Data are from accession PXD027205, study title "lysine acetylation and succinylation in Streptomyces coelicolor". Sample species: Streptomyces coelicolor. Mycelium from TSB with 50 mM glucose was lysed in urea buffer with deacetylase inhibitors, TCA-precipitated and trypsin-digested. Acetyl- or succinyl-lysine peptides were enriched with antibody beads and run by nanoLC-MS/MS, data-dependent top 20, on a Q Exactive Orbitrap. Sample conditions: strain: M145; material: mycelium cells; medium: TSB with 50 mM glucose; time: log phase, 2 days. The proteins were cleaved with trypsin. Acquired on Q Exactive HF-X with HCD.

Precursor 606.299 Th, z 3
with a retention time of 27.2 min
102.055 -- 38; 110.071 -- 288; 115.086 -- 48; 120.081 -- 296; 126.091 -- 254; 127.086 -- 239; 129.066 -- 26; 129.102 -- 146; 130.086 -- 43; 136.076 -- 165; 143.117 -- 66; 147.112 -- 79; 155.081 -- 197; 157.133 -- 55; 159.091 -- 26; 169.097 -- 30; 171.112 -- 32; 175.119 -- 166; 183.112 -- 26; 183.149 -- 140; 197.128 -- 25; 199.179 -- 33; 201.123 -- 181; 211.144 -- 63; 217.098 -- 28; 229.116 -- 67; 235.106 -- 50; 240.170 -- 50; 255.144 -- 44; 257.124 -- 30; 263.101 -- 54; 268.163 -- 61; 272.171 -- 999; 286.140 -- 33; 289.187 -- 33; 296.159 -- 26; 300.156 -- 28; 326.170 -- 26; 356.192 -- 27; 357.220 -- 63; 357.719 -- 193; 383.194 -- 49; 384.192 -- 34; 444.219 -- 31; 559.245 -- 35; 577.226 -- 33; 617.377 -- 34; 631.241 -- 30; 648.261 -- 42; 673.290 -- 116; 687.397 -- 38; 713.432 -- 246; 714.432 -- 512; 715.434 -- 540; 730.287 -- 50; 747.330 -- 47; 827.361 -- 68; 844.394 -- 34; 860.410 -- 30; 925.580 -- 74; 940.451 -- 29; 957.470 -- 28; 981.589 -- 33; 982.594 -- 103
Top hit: FDENAAVILK[+43.0058]NDGDPR 0.90
Mods: carbamylation on K10
Formula: C77H121N23O28
Theoretical neutral mass: 1815.8751 Da
Matched intensity: 33%
From protein: Large ribosomal subunit protein uL14 (rplN, Q9L0D0)
Location: 79-94
Neutral mass: 1815.875 Da
Fragment assignments: E immonium at 102.055; F immonium at 120.081; y1 at 175.119; a2 at 235.106; y2-NH3 at 255.144; int(NAA) at 257.124; b2 at 263.101; y2 at 272.171; int(NAAV) at 356.192; y4 at 444.219; y5 at 559.245; b5 at 577.226; b6-NH3 at 631.241; b6 at 648.261; y6 at 673.290; b7 at 747.330; y7-NH3 at 827.361; y7 at 844.394; b8 at 860.410; y8-NH3 at 940.451; y8 at 957.470